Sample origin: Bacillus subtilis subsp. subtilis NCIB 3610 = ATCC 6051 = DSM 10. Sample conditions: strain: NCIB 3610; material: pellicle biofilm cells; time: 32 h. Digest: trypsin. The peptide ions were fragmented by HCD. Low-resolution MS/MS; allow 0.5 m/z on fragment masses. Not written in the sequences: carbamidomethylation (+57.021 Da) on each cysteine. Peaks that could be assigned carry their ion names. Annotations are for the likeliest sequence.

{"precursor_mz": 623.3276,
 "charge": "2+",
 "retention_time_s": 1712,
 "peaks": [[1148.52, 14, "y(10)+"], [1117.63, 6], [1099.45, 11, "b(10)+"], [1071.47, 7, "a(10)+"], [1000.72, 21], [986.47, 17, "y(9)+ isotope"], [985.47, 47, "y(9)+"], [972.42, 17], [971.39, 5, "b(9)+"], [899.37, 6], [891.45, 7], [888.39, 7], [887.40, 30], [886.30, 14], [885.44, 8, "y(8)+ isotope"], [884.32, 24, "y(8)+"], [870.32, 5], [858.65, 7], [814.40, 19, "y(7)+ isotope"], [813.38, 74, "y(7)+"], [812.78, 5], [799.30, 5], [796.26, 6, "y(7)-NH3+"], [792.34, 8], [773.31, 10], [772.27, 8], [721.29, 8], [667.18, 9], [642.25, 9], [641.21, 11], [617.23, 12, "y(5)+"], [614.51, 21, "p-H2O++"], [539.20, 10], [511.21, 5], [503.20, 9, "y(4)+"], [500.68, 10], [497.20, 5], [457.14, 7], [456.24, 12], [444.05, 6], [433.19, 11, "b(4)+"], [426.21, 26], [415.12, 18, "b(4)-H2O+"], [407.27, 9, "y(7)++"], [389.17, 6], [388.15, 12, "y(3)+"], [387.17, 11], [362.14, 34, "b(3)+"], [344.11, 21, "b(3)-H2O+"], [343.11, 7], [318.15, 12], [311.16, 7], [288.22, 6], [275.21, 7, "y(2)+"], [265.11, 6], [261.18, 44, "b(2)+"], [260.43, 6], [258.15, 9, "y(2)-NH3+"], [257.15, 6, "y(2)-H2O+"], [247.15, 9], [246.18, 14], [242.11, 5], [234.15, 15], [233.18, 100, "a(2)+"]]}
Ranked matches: {"PYTAPVNDLQK": "90%", "PYTAPVNDIQK": "10%"}
Leucine and isoleucine cannot be told apart here.
PTMs: none; Error: +0.4 ppm; Explained intensity: 59%; Cleavages seen: 9 of 10; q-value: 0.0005; Taxon: Bacillus subtilis; Order not shown by the fragments: P5-V6